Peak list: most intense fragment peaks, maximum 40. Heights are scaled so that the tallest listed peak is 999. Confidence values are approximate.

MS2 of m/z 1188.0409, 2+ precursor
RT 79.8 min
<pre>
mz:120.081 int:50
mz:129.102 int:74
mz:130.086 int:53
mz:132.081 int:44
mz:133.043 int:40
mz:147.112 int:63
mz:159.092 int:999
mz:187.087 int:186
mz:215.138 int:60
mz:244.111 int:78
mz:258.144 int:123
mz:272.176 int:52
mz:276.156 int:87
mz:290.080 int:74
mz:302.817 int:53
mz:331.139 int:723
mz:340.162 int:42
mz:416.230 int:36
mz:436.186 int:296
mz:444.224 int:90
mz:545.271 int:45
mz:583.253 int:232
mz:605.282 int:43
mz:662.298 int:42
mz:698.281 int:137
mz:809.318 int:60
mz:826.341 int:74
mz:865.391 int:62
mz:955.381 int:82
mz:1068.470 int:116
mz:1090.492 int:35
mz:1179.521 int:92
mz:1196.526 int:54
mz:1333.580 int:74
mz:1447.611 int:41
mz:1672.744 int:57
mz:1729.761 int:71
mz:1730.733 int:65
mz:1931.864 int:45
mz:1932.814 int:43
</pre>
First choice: SGWITTGPQNHQLEQDFC(+57.02)EK
Confidence: 0.99
PTMs: carbamidomethylation on C18; Formula: C102H151N29O35S; Precursor error: +1.0 ppm; Explained intensity: 87%; Bond coverage: 16 of 19; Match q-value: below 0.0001; Protein match: UDP-4-amino-4-deoxy-L-arabinose--oxoglutarate aminotransferase (arnB, B4ETL5); Protein positions: 26-45; Measured neutral mass: 2374.067 Da; Order not fixed by the main ion series: S1-W3, P8-Q9
What each peak is:
| m/z | ion |
|---|---|
| 120.081 | Imm-F |
| 129.102 | y1-H2O |
| 130.086 | y1-NH3 |
| 133.043 | Imm-C(cam) |
| 147.112 | y1 |
| 159.092 | Imm-W |
| 215.138 | int(IT) |
| 258.144 | y2-H2O |
| 276.156 | y2 |
| 290.080 | int(C(+57.02)E) |
| 331.139 | b3 |
| 340.162 | int(PQN) |
| 416.230 | a4 |
| 436.186 | y3 |
| 444.224 | b4 |
| 545.271 | b5 |
| 583.253 | y4 |
| 605.282 | int(PQNHQ) |
| 698.281 | y5 |
| 809.318 | y6-NH3 |
| 826.341 | y6 |
| 865.391 | y14 2+ |
| 955.381 | y7 |
| 1068.470 | y8 |
| 1179.521 | precursor-NH3 2+ |
| 1196.526 | y9 |
| 1333.580 | y10 |
| 1447.611 | y11 |
| 1672.744 | y13 |
| 1729.761 | y14 |
| 1931.864 | y16 |

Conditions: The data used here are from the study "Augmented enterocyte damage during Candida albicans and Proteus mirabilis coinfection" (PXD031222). Species listed for the study: Candida albicans and Proteus mirabilis HI4320. Recorded for this sample: strain: HI4320; medium: KBM cell culture medium; treatment: none (unconditioned medium); time: 5 h. Digest: trypsin. Tandem mass spectra were obtained on Q Exactive HF.